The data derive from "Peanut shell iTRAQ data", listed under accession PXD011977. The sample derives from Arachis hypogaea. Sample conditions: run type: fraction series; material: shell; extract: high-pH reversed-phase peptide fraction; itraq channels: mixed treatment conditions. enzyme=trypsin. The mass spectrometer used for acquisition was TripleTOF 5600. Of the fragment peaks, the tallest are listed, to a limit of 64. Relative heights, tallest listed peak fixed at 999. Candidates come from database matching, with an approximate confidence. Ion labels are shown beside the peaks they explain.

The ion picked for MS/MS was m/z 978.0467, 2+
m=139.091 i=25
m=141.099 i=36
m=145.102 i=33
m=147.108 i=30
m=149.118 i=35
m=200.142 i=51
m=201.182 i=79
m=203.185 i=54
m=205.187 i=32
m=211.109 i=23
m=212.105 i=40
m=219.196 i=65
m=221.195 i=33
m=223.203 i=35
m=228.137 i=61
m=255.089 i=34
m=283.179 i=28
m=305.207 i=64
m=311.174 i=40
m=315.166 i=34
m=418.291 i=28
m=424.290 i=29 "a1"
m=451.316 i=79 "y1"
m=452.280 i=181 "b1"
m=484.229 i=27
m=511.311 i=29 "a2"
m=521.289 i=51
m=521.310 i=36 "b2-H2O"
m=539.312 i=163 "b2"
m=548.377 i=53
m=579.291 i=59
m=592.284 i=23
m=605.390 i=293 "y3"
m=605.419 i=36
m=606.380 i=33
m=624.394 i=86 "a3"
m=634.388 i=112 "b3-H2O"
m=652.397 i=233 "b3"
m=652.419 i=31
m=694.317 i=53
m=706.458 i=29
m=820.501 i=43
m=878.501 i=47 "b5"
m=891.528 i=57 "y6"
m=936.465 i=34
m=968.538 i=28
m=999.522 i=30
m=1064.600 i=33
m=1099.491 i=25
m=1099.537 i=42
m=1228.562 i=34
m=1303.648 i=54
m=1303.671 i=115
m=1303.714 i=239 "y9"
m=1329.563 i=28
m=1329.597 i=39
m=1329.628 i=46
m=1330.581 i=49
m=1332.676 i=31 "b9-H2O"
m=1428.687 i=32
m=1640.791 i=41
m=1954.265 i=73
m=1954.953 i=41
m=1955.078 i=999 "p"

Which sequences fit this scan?
(itraq8)-FSIPEWANTPGK(itraq8), 99%

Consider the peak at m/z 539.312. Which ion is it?
m/z 539.312 = b2; the first 2 residues (FS), charge 1+.

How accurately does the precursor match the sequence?
The theoretical value, m/z 978.0460, yields a relative error of +0.8 ppm.